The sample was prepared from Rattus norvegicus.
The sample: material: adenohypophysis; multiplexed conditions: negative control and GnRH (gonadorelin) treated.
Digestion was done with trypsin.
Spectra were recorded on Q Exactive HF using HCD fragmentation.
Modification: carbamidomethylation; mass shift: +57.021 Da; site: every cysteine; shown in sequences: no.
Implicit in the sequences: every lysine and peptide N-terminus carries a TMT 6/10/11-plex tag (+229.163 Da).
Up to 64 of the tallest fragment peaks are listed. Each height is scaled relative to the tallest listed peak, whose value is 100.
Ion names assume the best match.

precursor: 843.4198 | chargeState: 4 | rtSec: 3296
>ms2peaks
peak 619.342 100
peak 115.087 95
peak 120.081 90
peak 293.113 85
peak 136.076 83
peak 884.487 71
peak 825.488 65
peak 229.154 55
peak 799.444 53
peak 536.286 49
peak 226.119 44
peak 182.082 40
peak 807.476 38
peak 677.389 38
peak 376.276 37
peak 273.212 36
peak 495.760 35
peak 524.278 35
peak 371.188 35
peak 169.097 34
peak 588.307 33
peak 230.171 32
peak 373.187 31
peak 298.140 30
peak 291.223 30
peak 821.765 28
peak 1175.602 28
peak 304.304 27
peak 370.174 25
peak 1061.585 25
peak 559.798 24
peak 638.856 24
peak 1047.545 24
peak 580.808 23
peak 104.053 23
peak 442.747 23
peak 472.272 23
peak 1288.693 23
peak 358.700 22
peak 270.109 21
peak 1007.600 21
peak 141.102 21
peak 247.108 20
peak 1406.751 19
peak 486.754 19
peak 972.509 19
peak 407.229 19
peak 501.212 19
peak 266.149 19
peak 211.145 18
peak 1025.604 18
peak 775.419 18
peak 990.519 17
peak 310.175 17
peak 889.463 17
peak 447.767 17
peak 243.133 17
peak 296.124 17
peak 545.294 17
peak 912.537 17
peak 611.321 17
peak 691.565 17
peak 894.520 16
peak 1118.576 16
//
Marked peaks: y1 182.082; b2 472.272; b3 619.342; b6 884.487; b7 1047.545; b8 1118.576; b9 1175.602; b10 1288.693; y2-H2O 293.113; internal PPA 266.149; internal PAE 298.140; internal QFP 373.187; imm M 104.053; imm F 120.081; imm Y 136.076; tag ion 230.171
Best candidate: NQFPPAYAGISEVNQPAELMPQFSTIEY
Certainty: 0.90
Mods: only the fixed ones
Formula: C151[13C]4H229N34[15N]O47S
Calculated mass: 3369.6430 Da
Intensity explained: 35%
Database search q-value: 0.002
Peptide ends: one end was not made by the enzyme
Order taken from the database: N1-Q2, P4-A6, S11-E27